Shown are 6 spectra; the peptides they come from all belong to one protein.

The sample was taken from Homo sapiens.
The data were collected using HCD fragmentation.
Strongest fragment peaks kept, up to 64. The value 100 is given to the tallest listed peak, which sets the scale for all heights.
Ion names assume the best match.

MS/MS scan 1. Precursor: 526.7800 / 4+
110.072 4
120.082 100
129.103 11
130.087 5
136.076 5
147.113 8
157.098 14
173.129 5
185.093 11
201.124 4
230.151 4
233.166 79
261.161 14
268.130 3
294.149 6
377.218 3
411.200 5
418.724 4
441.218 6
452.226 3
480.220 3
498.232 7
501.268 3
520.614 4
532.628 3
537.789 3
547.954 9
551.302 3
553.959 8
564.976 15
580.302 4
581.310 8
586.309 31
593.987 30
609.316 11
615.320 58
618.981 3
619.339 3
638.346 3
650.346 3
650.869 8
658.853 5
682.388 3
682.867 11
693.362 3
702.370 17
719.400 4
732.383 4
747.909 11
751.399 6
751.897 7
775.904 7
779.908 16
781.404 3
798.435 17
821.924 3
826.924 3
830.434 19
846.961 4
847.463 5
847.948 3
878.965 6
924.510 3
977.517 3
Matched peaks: y1 +K at 147.113, y2 +M(ox) at 294.149, y3 +F at 441.218, y11++ at 682.867, y12++ +H at 751.399, y12+++ at 501.268, y13++ +G at 779.908, y14++ +T at 830.434, y14+++ at 553.959, y15++ +P at 878.965, y15+++ at 586.309, y16+++ +S at 615.320, b2 +FI at 261.161, y1-H2O at 129.103, y1-NH3 at 130.087, y2-CH4SO at 230.151, y3-CH4SO at 377.218, y7-CH4SO at 847.463, y11-CH4SO++ at 650.869, y12-CH4SO++ at 719.400, y13-CH4SO++ at 747.909, y14-CH4SO++ at 798.435, y14-NH3++ at 821.924, y15-CH4SO++ at 846.961, a2 at 233.166, internal-SP-CO at 157.098, internal-IS-CO at 173.129, internal-SP at 185.093, internal-IS at 201.124, internal-PTGHS at 480.220, immonium H at 110.072, immonium F at 120.082, y12++ 13C at 751.897
Candidate peptides:
1. FISPTGHSLRPLDLEFM(ox)K	99%

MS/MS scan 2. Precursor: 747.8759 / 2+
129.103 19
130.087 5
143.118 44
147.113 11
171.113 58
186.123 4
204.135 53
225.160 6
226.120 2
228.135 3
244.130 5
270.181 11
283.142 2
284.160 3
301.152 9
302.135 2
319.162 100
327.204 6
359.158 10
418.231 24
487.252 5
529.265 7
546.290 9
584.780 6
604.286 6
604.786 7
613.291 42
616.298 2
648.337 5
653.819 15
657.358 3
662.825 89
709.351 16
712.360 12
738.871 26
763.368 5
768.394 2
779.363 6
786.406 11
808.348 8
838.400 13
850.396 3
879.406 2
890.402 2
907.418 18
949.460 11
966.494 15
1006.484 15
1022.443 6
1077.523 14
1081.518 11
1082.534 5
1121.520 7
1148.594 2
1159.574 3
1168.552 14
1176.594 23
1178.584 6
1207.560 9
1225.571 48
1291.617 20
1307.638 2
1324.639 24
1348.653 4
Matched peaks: y1 +K at 147.113, y2 +G at 204.135, y3 +N(deam) at 319.162, y4 +V at 418.231, y5 +Q at 546.290, y6 +Y at 709.351, y7 +E at 838.400, y8 +K at 966.494, y9 +D at 1081.518, y10 +S at 1168.552, y10++ at 584.780, y11 +G at 1225.571, y11++ at 613.291, y12 +V at 1324.639, y12++ at 662.825, y13++ +V at 712.360, b2 +AV at 171.113, b3 +V at 270.181, b4 +G at 327.204, b6 +SD at 529.265, b7 +K at 657.358, b8 +E at 786.406, b9 +Y at 949.460, b10 +Q at 1077.523, b11 +V at 1176.594, b12 +N(deam) at 1291.617, b13 +G at 1348.653, y1-H2O at 129.103, y1-NH3 at 130.087, y2-H2O at 186.123, y3-H2O at 301.152, y3-NH3 at 302.135, y11-H2O at 1207.560, y11-H2O++ at 604.286, y12-H2O++ at 653.819, b8-H2O at 768.394, b11-NH3 at 1159.574, a2 at 143.118, a11 at 1148.594, parent-H2O++ at 738.871, internal-QV at 228.135, internal-DK at 244.130, internal-VGSD at 359.158, y11-H2O++ 13C at 604.786
Candidate peptides:
1. AVVGSDKEYQVN(deam)GK	99%

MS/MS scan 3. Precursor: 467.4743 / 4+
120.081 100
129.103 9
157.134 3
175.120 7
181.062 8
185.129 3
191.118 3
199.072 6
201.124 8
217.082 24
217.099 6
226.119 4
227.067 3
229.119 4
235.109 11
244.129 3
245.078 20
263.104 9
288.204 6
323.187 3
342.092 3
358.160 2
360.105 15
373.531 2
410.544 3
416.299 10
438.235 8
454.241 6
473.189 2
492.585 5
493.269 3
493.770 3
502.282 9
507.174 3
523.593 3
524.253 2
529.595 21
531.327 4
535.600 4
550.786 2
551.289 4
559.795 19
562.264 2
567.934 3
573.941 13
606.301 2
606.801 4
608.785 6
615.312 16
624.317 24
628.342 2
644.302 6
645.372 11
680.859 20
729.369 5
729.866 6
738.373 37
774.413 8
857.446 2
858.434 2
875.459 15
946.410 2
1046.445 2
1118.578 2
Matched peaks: y1 +R at 175.120, y2 +I at 288.204, y3 +K at 416.299, y4 +D at 531.327, y5 +N at 645.372, y5++ at 323.187, y6 +E at 774.413, y7 +T at 875.459, y7++ at 438.235, y8++ +K at 502.282, y9 +D at 1118.578, y9++ at 559.795, y9+++ at 373.531, y10++ +E at 624.317, y11++ +L at 680.859, y11+++ at 454.241, y12++ +D at 738.373, y12+++ at 492.585, y13+++ +E at 535.600, y14+++ +D at 573.941, b2 +FD at 263.104, b4 +ED at 507.174, y5-NH3 at 628.342, y7-H2O at 857.446, y7-NH3 at 858.434, y8-NH3++ at 493.770, y9-H2O++ at 550.786, y10-H2O++ at 615.312, y12-H2O++ at 729.369, y12-NH3++ at 729.866, a2 at 235.109, internal-DL-CO at 201.124, internal-DE-CO at 217.082, internal-DE-H2O at 227.067, internal-DL at 229.119, internal-DK at 244.129, internal-DE at 245.078, internal-DED-H2O at 342.092, internal-EDL at 358.160, internal-DED at 360.105, internal-DEDL at 473.189, immonium F at 120.081
Candidate peptides:
1. FDEDLEDKTENDKIR	99%

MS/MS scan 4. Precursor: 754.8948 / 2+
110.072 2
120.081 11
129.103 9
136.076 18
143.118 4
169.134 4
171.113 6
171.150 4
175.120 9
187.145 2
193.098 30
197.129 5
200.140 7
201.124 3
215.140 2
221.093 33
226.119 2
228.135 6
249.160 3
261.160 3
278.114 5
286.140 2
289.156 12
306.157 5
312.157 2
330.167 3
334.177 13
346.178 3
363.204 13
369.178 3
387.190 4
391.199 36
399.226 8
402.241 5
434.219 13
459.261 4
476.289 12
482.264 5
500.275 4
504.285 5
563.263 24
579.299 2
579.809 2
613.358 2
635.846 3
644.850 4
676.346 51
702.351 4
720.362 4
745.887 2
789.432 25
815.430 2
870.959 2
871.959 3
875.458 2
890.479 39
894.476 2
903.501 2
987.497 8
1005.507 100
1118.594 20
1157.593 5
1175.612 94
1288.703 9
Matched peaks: y1 +R at 175.120, y2 +M at 306.157, y3 +Q at 434.219, y4 +E at 563.263, y5 +I at 676.346, y6 +I at 789.432, y7 +T at 890.479, y8 +D at 1005.507, y9 +I at 1118.594, y10 +G at 1175.612, y11 +I at 1288.703, y11++ at 644.850, b2 +GY at 221.093, b3 +I at 334.177, b4 +G at 391.199, b5 +I at 504.285, b7 +DT at 720.362, y8-H2O at 987.497, y10-H2O at 1157.593, y10-H2O++ at 579.299, y11-H2O++ at 635.846, b7-H2O at 702.351, b8-H2O at 815.430, a2 at 193.098, a4 at 363.204, a5 at 476.289, parent-H2O++ at 745.887, internal-IG-CO at 143.118, internal-IG at 171.113, internal-TI-CO at 187.145, internal-TI-H2O at 197.129, internal-TI at 215.140, internal-GID at 286.140, internal-IDT-H2O at 312.157, internal-IDT at 330.167, internal-GIDT at 387.190, internal-IGID at 399.226, immonium Y at 136.076
Candidate peptides:
1. GYIGIDTIIEQMR	99%

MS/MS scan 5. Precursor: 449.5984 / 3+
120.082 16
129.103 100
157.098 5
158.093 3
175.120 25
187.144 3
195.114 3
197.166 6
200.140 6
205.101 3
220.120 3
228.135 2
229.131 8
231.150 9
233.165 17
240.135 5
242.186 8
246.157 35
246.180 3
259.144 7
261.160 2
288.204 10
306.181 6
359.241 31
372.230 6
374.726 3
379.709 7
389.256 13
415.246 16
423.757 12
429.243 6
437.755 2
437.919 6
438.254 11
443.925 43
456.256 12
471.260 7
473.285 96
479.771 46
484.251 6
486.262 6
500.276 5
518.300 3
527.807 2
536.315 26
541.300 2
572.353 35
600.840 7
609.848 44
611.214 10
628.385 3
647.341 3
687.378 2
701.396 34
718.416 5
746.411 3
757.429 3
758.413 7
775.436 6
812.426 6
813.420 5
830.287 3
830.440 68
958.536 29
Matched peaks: y1 +R at 175.120, y2 +A at 246.157, y3 +I at 359.241, y4 +N at 473.285, y5 +V at 572.353, y6 +E at 701.396, y7 +E at 830.440, y8 +K at 958.536, y8++ at 479.771, y9++ +L at 536.315, y10++ +F at 609.848, b3 +KFL at 389.256, b6 +KEE at 775.436, b7++ +V at 437.755, y1-NH3 at 158.093, y2-NH3 at 229.131, y4-NH3 at 456.256, y7-H2O at 812.426, y7-NH3 at 813.420, y8-NH3++ at 471.260, y10-H2O++ at 600.840, b2-NH3 at 259.144, b3-NH3 at 372.230, b5-H2O at 628.385, b6-H2O at 757.429, b6-NH3 at 758.413, b6-NH3++ at 379.709, b7-NH3++ at 429.243, b8-NH3++ at 486.262, parent-NH3+++ at 443.925, internal-NI-CO at 200.140, internal-NI at 228.135, internal-FL-CO at 233.165, internal-LK at 242.186, internal-FL at 261.160, internal-LKEE at 500.276, internal-FLKE at 518.300, immonium F at 120.082
Candidate peptides:
1. KFLKEEVNIAR	99%

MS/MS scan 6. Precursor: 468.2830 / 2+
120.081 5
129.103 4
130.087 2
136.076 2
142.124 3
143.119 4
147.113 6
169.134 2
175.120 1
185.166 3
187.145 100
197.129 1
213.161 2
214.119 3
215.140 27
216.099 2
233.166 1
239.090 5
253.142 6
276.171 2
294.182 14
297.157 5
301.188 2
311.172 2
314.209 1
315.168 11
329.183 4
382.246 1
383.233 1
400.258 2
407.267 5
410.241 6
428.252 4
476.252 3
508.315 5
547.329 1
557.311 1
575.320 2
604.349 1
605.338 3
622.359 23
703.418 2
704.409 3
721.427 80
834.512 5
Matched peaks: y1 +K at 147.113, y2 +F at 294.182, y3 +L at 407.267, y4 +T at 508.315, y5 +N at 622.359, y6 +V at 721.427, y7 +L at 834.512, b2 +TL at 215.140, b3 +V at 314.209, b4 +N at 428.252, y1-H2O at 129.103, y1-NH3 at 130.087, y2-H2O at 276.171, y5-H2O at 604.349, y5-NH3 at 605.338, y6-H2O at 703.418, b2-H2O at 197.129, b4-H2O at 410.241, a2 at 187.145, a4 at 400.258, internal-LV-CO at 185.166, internal-LV at 213.161, internal-VN at 214.119, internal-NT at 216.099, internal-VNT-H2O at 297.157, internal-NTL-H2O at 311.172, internal-VNT at 315.168, internal-NTL at 329.183, internal-NTLF at 476.252, immonium F at 120.081
Candidate peptides:
1. TLVNTLFK	99%

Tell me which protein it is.
Neuronal-specific septin-3 (SEPTIN3, Q9UH03).

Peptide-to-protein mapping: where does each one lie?
GYIGIDTIIEQMR (40-52), TLVNTLFK (76-83), KFLKEEVNIAR (152-162), FISPTGHSLRPLDLEFMK (177-194), FDEDLEDKTENDKIR (241-255), AVVGSDKEYQVNGK (262-275).

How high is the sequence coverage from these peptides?
Sequence coverage is 22% (79 of 358 residues).